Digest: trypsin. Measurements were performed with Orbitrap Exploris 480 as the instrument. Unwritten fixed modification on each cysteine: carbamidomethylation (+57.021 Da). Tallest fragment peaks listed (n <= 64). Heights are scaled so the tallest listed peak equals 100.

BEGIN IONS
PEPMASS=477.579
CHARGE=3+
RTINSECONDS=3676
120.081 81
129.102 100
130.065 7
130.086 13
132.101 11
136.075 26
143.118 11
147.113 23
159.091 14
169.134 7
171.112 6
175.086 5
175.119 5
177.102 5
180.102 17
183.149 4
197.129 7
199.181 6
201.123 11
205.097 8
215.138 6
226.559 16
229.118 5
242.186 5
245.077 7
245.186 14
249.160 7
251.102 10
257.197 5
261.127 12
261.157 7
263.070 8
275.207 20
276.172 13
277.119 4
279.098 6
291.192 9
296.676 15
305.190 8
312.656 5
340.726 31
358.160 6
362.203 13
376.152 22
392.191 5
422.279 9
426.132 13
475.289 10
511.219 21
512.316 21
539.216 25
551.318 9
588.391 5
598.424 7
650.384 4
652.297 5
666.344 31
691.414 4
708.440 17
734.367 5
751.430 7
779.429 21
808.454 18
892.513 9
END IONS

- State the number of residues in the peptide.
  Length: 11 residues.

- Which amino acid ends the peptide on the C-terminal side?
  Lysine, written K.

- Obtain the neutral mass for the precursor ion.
  The neutral mass is 1429.715 Da, from (m/z − 1.00728) × 3.

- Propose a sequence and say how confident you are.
  IM(+15.99)DYIIDEFKK, almost certain

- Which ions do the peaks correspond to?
  147.113,y1
275.207,y2
422.279,y3
551.318,y4
666.344,y5
779.429,y6
892.513,y7
261.127,b2
376.152,b3
539.216,b4
652.297,b5
129.102,y1-H2O
130.086,y1-NH3
257.197,y2-H2O
197.129,b2-CH4SO
511.219,a4
358.160,internal IDE
426.132,internal M(+15.99)DY
120.081,immonium F
136.075,immonium Y

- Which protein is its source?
  Chaperone protein DnaK (dnaK, H9UDN2), residues 212 to 222.

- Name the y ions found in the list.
  y1, y2, y3, y4, y5, y6 and y7.

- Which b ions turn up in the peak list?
  b2, b3, b4 and b5.